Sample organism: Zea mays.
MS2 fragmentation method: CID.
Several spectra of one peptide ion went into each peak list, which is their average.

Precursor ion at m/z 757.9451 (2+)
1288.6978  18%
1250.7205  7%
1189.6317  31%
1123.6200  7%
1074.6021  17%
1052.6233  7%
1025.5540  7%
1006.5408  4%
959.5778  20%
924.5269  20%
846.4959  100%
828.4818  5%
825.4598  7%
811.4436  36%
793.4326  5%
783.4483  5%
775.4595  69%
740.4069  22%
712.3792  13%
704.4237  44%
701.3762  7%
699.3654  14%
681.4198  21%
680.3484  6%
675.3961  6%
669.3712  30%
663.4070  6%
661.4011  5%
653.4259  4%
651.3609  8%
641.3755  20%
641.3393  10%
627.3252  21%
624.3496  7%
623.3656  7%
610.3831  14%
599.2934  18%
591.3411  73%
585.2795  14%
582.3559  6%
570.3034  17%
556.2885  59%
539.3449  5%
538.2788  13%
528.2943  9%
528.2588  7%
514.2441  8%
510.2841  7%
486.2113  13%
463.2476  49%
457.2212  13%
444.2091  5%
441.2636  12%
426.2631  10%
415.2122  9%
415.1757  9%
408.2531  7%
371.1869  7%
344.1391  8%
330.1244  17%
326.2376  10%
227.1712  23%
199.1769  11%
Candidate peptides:
1) LLVDDIAALKPTVF 0.99
Chemical formula: C72H119N15O20
Calculated monoisotopic mass: 1513.8756 Da
Identified fragments:
- 463.2476: y4
- 591.3411: y5
- 704.4237: y6
- 775.4595: y7
- 846.4959: y8
- 959.5778: y9
- 1074.6021: y10
- 1189.6317: y11
- 1288.6978: y12
- 227.1712: b2
- 326.2376: b3
- 441.2636: b4
- 556.2885: b5
- 669.3712: b6
- 740.4069: b7
- 811.4436: b8
- 924.5269: b9
- 1052.6233: b10
- 1250.7205: b12
- 675.3961: b13(2+)
- 828.4818: y8-H2O
- 538.2788: b5-H2O
- 651.3609: b6-H2O
- 793.4326: b8-H2O
- 199.1769: a2
- 528.2943: a5
- 641.3755: a6
- 783.4483: a8
- 330.1244: int VDD
- 344.1391: int DDI
- 371.1869: int DIAA
- 415.1757: int DDIA
- 426.2631: int KPTV